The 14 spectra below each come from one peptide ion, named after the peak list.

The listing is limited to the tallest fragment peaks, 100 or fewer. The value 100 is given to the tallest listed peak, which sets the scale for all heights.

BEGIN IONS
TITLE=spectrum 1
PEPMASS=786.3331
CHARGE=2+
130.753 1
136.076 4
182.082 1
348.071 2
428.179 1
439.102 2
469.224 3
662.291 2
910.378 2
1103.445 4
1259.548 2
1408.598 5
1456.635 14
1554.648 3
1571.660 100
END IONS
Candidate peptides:
1. DFQRDYYDRMY 99%
Annotation:
136.076,immonium Y
182.082,y1+
469.224,y3+
662.291,b5+
910.378,y6+
1103.445,b8+
1259.548,b9+
1456.635,y10+
1571.660,precursor+

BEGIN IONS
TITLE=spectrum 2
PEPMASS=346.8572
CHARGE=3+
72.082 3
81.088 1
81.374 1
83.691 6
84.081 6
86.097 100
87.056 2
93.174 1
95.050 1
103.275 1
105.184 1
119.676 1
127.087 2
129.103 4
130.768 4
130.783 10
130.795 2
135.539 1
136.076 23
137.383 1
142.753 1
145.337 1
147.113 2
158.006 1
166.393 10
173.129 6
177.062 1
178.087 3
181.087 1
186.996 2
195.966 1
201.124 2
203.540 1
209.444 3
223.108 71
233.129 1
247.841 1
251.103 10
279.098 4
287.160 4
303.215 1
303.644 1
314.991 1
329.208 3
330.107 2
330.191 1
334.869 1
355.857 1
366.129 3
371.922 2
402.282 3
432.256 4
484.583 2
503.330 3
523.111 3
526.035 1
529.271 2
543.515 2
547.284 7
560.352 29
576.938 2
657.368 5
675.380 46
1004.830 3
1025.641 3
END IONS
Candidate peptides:
1. ISYDGTVRK 99%
Annotation:
72.082,immonium V
84.081,immonium K-NH3
86.097,immonium L/I
129.103,y1-H2O+
136.076,immonium Y
147.113,y1+
173.129,a2+
201.124,b2+
223.108,internal SY-CO
251.103,internal SY
279.098,internal YD
303.215,y2+
366.129,internal SYD
402.282,y3+
503.330,y4+
560.352,y5+
657.368,y6-H2O+
675.380,y6+

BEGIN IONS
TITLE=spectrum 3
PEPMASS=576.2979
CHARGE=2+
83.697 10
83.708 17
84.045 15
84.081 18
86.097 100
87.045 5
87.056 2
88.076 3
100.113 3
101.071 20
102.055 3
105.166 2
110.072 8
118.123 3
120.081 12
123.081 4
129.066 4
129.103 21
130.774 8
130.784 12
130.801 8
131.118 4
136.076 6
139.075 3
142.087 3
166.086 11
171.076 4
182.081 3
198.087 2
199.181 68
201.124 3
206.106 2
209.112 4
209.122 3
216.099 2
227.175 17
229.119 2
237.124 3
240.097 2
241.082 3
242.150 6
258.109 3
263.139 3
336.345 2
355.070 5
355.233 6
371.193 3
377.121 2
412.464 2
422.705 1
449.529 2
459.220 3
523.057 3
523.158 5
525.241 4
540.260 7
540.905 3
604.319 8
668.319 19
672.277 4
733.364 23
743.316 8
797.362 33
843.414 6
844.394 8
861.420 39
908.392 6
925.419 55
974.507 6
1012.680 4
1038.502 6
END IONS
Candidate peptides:
1. ILQEQRM(+15.99)AF 99%
Annotation:
84.045,immonium E-H2O
86.097,immonium L/I
101.071,immonium Q
102.055,immonium E
120.081,immonium F
166.086,y1+
199.181,a2+
227.175,b2+
237.124,y2+
240.097,internal QE-H2O
242.150,internal LQ
258.109,internal QE
355.233,b3+
371.193,internal LQE
540.260,y4+
604.319,y5-CH4SO+
668.319,y5+
733.364,y6-CH4SO+
797.362,y6+
861.420,y7-CH4SO+
908.392,y7-NH3+
925.419,y7+
974.507,y8-CH4SO+
1038.502,y8+

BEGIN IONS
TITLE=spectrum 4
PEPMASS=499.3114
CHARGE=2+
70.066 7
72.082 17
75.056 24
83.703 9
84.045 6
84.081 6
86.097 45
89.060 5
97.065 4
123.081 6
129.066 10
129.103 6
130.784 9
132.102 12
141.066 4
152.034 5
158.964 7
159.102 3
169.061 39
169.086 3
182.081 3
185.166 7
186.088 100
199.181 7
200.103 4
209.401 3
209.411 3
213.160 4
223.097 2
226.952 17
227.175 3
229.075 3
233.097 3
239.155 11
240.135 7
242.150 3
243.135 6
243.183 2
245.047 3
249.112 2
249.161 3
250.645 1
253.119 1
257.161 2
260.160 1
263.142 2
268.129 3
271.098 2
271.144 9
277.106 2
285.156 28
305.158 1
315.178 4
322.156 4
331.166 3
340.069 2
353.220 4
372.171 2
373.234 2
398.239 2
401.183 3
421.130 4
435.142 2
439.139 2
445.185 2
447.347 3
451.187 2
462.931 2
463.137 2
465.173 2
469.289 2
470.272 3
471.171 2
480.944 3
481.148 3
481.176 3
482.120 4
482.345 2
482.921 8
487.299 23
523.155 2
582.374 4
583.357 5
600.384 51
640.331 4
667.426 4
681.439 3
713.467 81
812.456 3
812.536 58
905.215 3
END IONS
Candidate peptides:
1. GQVLLRAQL 99%
Annotation:
72.082,immonium V
84.045,immonium Q-NH3
86.097,immonium L/I
132.102,y1+
169.061,b2-NH3+
185.166,internal VL-CO
186.088,b2+
199.181,internal LL-CO
200.103,internal AQ
213.160,internal VL
227.175,internal LL
242.150,y2-H2O+
243.135,y2-NH3+
257.161,a3+
260.160,y2+
268.129,b3-NH3+
285.156,b3+
398.239,b4+
469.289,y4-H2O+
470.272,y4-NH3+
482.345,internal VLLR
487.299,y4+
583.357,y5-NH3+
600.384,y5+
667.426,b6+
713.467,y6+
812.536,y7+

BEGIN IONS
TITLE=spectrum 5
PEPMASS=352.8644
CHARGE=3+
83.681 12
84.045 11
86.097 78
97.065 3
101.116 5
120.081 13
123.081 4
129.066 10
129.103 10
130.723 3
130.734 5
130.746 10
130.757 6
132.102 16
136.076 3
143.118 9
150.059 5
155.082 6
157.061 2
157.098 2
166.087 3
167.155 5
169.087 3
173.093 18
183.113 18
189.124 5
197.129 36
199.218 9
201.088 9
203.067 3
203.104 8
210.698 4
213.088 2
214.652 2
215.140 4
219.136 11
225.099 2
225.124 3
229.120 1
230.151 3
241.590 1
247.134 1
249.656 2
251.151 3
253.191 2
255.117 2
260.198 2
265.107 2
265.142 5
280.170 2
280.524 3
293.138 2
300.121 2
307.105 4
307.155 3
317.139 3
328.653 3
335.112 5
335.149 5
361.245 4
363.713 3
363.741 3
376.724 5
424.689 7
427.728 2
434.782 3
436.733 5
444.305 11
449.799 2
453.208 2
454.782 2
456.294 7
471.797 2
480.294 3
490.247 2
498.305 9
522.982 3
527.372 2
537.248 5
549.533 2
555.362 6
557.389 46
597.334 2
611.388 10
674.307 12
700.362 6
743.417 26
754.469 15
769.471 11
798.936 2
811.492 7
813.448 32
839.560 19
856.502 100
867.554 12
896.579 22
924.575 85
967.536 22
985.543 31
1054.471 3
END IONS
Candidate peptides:
1. AESPDLRRL 95%
Annotation:
84.045,immonium E-H2O
86.097,immonium L/I
132.102,y1+
173.093,a2+
201.088,b2+
300.121,internal SPD
376.724,y6-NH3++
444.305,y3+
557.389,y4+
769.471,y6+
856.502,y7+
967.536,y8-H2O+
985.543,y8+

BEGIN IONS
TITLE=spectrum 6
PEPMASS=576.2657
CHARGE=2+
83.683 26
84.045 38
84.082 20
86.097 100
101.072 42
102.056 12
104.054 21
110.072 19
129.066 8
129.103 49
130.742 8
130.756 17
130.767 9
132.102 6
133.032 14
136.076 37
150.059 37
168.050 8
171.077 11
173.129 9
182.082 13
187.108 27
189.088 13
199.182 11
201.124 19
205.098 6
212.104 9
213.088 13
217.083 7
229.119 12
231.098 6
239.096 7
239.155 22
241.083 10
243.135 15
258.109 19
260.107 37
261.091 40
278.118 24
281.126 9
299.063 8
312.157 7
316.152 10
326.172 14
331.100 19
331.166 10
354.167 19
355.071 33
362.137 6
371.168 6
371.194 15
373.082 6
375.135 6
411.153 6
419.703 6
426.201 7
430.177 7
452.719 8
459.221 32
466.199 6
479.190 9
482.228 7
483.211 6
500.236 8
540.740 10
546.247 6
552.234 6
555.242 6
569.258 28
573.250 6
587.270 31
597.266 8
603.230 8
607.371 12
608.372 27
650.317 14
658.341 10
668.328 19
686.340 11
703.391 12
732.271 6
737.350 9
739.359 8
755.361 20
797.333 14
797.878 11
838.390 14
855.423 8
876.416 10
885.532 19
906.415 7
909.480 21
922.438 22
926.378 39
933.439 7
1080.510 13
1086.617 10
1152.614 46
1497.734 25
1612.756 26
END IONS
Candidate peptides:
1. QEIESVSTQM 99%
Annotation:
84.045,immonium E-H2O
86.097,immonium L/I
101.072,a1+
102.056,immonium E
104.054,immonium M
150.059,y1+
241.083,b2-NH3+
258.109,b2+
260.107,y2-H2O+
261.091,y2-NH3+
278.118,y2+
316.152,internal ESV
354.167,b3-NH3+
362.137,y3-NH3+
371.194,b3+
466.199,y4+
482.228,b4-H2O+
483.211,b4-NH3+
500.236,b4+
569.258,b5-H2O+
587.270,b5+
658.341,a6+
668.328,b6-H2O+
686.340,b6+
755.361,b7-H2O+
876.416,y8-H2O+

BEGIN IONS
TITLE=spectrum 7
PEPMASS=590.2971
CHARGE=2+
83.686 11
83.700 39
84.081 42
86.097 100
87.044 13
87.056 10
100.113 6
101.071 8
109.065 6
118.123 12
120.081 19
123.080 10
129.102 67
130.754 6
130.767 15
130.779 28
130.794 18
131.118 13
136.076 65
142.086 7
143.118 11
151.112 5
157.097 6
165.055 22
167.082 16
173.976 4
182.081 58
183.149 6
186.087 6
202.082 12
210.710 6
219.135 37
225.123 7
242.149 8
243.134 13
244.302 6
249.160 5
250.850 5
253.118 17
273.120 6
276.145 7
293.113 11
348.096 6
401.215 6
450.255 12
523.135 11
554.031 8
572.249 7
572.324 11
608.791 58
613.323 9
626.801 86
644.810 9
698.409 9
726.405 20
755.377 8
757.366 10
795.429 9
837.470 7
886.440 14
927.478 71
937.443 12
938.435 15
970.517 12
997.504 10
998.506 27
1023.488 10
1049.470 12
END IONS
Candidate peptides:
1. GVHRYLSNAY 99%
Annotation:
86.097,immonium L/I
87.056,immonium N
129.102,a2+
136.076,immonium Y
157.097,b2+
182.081,y1+
253.118,y2+
273.120,internal SNA
276.145,b3-H2O+
450.255,b4+
613.323,b5+
698.409,a6+
726.405,b6+
795.429,b7-H2O+
886.440,y7+
927.478,b8+
970.517,a9+
998.506,b9+

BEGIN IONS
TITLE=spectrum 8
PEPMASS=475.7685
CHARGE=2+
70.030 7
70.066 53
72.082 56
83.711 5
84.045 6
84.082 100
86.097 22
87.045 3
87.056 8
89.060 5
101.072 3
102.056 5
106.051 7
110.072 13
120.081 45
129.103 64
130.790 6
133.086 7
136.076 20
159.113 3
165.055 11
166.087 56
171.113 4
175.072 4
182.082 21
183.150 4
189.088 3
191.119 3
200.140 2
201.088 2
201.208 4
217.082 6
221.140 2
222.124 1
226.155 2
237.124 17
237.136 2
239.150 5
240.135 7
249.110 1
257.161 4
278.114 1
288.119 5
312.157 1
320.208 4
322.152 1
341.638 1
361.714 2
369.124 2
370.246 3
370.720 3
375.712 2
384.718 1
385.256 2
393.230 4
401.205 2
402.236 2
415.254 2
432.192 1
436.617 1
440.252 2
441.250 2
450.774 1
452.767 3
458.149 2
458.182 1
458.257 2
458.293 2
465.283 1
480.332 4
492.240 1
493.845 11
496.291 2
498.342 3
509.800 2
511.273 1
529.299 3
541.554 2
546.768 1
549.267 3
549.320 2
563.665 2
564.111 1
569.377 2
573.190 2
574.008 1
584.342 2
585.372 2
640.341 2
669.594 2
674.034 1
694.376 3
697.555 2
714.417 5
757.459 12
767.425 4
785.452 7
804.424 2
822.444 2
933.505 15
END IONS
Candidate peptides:
1. KQKISEAF 99%
Annotation:
84.045,immonium E-H2O
84.082,immonium K-NH3
86.097,immonium L/I
101.072,immonium Q
102.056,immonium E
120.081,immonium F
166.087,y1+
237.124,y2+
239.150,b2-H2O+
240.135,b2-NH3+
257.161,b2+
288.119,internal SEA
370.246,internal QKI
384.718,b7-NH3++
385.256,b3+
393.230,b7++
401.205,internal ISEA
480.332,b4-H2O+
498.342,b4+
585.372,b5+
694.376,y6+
714.417,b6+
757.459,a7+
785.452,b7+
804.424,y7-H2O+
822.444,y7+

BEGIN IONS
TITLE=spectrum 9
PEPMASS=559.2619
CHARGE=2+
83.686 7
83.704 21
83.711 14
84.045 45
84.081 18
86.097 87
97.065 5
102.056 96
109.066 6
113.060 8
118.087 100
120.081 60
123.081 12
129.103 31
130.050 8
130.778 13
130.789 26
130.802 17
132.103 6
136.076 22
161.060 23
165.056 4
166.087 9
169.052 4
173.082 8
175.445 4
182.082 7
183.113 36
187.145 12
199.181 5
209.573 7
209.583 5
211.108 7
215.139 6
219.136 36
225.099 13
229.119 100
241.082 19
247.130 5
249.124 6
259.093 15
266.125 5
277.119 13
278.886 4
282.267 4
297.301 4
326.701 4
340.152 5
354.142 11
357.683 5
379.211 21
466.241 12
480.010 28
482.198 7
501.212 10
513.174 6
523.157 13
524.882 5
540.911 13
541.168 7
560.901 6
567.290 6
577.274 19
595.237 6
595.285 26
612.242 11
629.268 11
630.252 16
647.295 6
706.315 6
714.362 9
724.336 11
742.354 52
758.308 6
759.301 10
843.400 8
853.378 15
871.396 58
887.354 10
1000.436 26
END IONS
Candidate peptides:
1. IQHSEFEEV 99%
Annotation:
84.045,immonium E-H2O
86.097,immonium L/I
102.056,immonium E
118.087,y1+
120.081,immonium F
225.099,internal HS
229.119,y2-H2O+
241.082,internal EE-H2O
247.130,y2+
249.124,internal EF-CO
259.093,internal EE
266.125,internal QH
277.119,internal EF
354.142,internal HSE
379.211,b3+
466.241,b4+
482.198,internal QHSE
501.212,internal HSEF
567.290,a5+
577.274,b5-H2O+
595.285,b5+
714.362,a6+
724.336,b6-H2O+
742.354,b6+
843.400,a7+
853.378,b7-H2O+
871.396,b7+
1000.436,b8+

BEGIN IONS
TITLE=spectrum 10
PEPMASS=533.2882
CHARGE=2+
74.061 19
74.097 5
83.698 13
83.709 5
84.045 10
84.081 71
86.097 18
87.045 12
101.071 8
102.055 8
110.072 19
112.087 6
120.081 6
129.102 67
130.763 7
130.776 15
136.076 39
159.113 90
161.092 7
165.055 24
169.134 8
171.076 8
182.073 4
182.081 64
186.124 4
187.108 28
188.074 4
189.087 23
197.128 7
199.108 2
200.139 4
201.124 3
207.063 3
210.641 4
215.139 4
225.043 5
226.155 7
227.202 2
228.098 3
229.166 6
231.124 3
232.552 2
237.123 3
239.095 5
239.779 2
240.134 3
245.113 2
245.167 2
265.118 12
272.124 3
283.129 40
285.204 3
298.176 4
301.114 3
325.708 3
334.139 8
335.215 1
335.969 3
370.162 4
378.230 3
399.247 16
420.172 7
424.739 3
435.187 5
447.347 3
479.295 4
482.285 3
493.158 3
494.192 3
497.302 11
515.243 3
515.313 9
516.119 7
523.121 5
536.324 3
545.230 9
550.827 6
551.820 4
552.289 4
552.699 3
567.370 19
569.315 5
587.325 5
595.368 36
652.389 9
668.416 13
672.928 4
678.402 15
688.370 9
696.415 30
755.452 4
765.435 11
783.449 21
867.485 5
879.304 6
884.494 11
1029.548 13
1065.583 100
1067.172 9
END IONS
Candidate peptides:
1. RKNPVTSTY 99%
Annotation:
74.061,immonium T
84.081,immonium K-NH3
112.087,immonium R-NH3
136.076,immonium Y
182.081,y1+
265.118,y2-H2O+
283.129,y2+
285.204,b2+
298.176,internal PVT
370.162,y3+
399.247,b3+
567.370,a5+
595.368,b5+
668.416,a6+
678.402,b6-H2O+
696.415,b6+
755.452,a7+
765.435,b7-H2O+
783.449,b7+
884.494,b8+

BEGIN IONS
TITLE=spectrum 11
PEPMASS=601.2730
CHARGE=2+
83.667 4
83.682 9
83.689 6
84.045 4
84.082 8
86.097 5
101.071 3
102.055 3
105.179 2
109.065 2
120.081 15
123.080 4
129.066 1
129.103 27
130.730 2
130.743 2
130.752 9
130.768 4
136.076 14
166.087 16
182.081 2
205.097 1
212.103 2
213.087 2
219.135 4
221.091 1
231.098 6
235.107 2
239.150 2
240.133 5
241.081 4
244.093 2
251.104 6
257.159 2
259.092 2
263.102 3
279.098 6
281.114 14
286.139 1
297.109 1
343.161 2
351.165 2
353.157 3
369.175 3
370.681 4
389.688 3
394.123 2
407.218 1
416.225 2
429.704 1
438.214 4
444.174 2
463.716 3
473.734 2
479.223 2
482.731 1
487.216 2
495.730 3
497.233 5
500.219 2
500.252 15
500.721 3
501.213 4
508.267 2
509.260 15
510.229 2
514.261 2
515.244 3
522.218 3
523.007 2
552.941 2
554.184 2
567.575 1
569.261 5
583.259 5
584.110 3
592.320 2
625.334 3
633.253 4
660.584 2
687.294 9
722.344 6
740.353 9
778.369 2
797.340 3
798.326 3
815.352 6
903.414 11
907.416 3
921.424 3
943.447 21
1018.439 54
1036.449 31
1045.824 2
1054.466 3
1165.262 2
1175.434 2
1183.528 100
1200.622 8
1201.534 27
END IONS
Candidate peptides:
1. EEKQKDYDF 99%
Annotation:
84.045,immonium E-H2O
101.071,immonium Q
102.055,a1+
120.081,immonium F
136.076,immonium Y
166.087,y1+
231.098,a2+
241.081,b2-H2O+
259.092,b2+
263.102,y2-H2O+
281.114,y2+
369.175,b3-H2O+
370.681,b6-H2O++
394.123,internal DYD
444.174,y3+
463.716,y7-NH3++
497.233,b4-H2O+
515.244,b4+
522.218,internal KDYD
625.334,b5-H2O+
687.294,y5+
740.353,b6-H2O+
797.340,y6-H2O+
798.326,y6-NH3+
815.352,y6+
903.414,b7-H2O+
921.424,b7+
943.447,y7+
1018.439,b8-H2O+
1036.449,b8+
1054.466,y8-H2O+
1201.534,precursor+

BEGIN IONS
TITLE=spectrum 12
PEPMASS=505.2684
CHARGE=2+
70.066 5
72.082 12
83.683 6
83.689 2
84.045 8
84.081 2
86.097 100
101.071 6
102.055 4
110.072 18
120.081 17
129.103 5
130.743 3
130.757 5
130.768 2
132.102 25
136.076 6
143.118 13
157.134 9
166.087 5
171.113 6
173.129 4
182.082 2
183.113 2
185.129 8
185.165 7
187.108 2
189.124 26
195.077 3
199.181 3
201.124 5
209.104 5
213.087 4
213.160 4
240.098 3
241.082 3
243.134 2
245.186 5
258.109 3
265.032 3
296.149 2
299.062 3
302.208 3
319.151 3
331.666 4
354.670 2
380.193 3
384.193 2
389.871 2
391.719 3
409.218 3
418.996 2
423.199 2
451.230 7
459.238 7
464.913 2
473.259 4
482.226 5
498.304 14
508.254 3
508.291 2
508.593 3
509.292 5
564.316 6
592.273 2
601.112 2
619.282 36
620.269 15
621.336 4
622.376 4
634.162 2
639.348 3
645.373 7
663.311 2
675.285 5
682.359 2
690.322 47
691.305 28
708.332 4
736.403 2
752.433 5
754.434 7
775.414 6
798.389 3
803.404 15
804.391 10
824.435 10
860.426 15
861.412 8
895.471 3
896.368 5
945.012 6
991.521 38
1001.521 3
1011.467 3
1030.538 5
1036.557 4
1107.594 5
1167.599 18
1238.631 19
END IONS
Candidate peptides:
1. QEIEHALGL 99%
Annotation:
84.045,immonium E-H2O
86.097,immonium L/I
101.071,a1+
102.055,immonium E
110.072,immonium H
132.102,y1+
157.134,internal AL-CO
171.113,y2-H2O+
185.129,internal AL
189.124,y2+
209.104,internal HA
240.098,b2-H2O+
241.082,b2-NH3+
243.134,internal EI
258.109,b2+
302.208,y3+
319.151,b5++
354.670,b6++
380.193,internal IEH
451.230,internal IEHA
482.226,b4-H2O+
619.282,b5-H2O+
620.269,b5-NH3+
621.336,y6-H2O+
639.348,y6+
690.322,b6-H2O+
691.305,b6-NH3+
708.332,b6+
752.433,y7+
803.404,b7-H2O+
804.391,b7-NH3+
860.426,b8-H2O+
861.412,b8-NH3+

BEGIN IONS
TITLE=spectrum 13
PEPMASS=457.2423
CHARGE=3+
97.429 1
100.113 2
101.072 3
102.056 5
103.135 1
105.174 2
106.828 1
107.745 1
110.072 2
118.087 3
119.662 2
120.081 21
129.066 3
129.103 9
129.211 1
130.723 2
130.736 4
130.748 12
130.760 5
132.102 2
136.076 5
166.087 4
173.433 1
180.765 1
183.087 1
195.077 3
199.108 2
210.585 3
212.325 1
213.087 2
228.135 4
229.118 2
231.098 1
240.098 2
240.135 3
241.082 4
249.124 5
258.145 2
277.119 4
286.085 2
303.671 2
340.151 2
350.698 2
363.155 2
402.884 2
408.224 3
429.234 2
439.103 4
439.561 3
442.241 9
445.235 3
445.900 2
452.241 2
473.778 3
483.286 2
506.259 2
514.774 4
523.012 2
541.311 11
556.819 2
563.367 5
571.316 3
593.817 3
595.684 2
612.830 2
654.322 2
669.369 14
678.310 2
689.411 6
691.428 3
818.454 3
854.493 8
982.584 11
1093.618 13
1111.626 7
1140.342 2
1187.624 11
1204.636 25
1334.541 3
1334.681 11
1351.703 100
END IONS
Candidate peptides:
1. EEEKYQLRKF 99%
Annotation:
101.072,immonium Q
102.056,a1+
120.081,immonium F
136.076,immonium Y
166.087,y1+
231.098,a2+
241.082,b2-H2O+
340.151,b5++
483.286,y7-NH3++
563.367,y4+
593.817,b9-H2O++
691.428,y5+
854.493,y6+
982.584,y7+
1093.618,y8-H2O+
1111.626,y8+
1204.636,b9+

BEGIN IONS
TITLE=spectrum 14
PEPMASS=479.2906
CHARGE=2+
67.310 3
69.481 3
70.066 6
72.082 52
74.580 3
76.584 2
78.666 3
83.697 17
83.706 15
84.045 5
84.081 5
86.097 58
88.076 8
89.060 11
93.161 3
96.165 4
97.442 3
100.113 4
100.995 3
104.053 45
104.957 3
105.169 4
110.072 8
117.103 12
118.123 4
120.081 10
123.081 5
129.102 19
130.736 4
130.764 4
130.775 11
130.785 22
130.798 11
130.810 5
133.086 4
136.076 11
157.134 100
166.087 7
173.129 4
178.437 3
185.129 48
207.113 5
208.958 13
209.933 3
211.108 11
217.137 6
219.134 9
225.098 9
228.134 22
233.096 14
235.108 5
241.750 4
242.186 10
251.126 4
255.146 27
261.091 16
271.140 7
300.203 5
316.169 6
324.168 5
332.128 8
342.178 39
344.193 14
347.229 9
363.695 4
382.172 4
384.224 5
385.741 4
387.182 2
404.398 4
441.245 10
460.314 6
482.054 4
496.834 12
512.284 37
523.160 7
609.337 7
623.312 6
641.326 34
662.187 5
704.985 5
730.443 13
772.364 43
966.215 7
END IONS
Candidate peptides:
1. VQNGVLKSL 98%
Annotation:
72.082,immonium V
84.045,immonium Q-NH3
84.081,immonium K-NH3
86.097,immonium L/I
211.108,b2-NH3+
219.134,y2+
228.134,b2+
271.140,internal NGV
324.168,b3-H2O+
342.178,b3+
347.229,y3+
382.172,b4-NH3+
384.224,internal NGVL
460.314,y4+
730.443,y7+

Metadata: Species: Homo sapiens. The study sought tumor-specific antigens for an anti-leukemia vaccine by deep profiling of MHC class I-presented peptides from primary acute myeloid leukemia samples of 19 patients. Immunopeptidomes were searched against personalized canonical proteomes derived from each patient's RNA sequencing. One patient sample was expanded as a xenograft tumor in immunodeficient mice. Protease: none. Tandem mass spectra were obtained on Q Exactive HF.